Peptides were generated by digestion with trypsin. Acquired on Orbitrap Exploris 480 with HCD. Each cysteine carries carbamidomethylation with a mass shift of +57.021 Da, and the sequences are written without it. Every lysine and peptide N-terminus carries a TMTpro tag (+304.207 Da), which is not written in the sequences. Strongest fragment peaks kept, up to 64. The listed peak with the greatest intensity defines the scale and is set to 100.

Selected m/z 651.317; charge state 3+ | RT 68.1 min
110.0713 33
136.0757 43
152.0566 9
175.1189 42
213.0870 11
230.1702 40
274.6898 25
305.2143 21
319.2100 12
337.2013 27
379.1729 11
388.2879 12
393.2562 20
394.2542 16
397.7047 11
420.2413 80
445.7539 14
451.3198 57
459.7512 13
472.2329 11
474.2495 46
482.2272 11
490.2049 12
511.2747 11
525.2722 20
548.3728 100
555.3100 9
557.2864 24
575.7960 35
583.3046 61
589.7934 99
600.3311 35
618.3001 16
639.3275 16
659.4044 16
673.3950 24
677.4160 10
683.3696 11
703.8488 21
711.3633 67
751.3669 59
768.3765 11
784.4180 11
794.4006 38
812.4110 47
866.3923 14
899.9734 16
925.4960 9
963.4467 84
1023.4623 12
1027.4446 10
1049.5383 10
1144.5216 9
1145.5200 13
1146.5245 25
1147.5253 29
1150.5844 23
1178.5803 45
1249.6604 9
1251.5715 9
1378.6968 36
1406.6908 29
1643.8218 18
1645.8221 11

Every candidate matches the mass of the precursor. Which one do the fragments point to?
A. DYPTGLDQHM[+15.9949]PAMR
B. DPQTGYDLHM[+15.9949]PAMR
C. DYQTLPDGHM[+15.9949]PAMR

(C)

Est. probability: 98%
What each peak is: 110.0713 (Imm-H); 136.0757 (Imm-Y); 175.1189 (y1); 305.2143 (intact tag); 420.2413 (b1); 474.2495 (y4); 555.3100 (a2); 557.2864 (y5-CH4SO); 583.3046 (b2); 683.3696 (a3); 711.3633 (b3); 751.3669 (y7-CH4SO); 784.4180 (a4); 794.4006 (b4-H2O); 812.4110 (b4); 866.3923 (y8-CH4SO); 925.4960 (b5); 963.4467 (y9-CH4SO); 1027.4446 (y9)
Another precursor seems to contribute: RPDSSAMEVEPK, 3+, precursor 652.02. Ions: 451.3198 (y1); 548.3728 (y2); 673.3950 (b3); 677.4160 (y3); 1049.5383 (b7); 1178.5803 (b8); 1406.6908 (b10)